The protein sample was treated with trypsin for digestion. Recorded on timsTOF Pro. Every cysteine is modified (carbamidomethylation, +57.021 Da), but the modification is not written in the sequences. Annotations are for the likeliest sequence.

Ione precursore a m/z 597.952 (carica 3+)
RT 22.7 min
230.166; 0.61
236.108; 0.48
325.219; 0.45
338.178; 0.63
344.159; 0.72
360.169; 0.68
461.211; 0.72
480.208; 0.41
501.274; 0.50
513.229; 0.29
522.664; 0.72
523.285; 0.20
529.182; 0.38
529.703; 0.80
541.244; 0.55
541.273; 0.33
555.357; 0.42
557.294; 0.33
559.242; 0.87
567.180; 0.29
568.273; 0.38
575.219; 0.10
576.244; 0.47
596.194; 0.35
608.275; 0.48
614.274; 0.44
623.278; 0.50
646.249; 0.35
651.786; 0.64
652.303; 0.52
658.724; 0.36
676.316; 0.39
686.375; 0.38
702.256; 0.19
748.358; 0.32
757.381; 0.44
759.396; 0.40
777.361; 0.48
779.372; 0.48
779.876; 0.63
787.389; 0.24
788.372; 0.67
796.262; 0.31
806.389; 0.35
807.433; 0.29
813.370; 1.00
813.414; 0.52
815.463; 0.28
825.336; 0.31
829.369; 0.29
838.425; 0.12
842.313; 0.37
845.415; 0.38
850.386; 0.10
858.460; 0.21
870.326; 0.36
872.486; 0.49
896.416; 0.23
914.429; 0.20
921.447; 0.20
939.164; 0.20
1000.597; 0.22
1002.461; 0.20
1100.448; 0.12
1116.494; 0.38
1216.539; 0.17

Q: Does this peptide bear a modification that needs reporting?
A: No reportable modification.

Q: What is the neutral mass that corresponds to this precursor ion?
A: Computed: 1790.834 Da. Method: (m/z − 1.00728) × 3.

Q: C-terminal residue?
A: It is arginine (R).

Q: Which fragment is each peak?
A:
  338.178 y2+
  608.275 y10++
  651.786 y11++
  676.316 y5+
  779.372 y14++
  779.876 y14++ 13C
  813.370 y6+
  896.416 y7-H2O+
  914.429 y7+
  1116.494 y9+

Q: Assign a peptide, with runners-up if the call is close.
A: AYAALSVDSTHSNHYR
Match probability: 0.99
Other contenders: none in contention

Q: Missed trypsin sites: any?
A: No, none.

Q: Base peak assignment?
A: The peak at m/z 813.370 belongs to y6+, i.e. the last 6 residues (HSNHYR), charge 1+.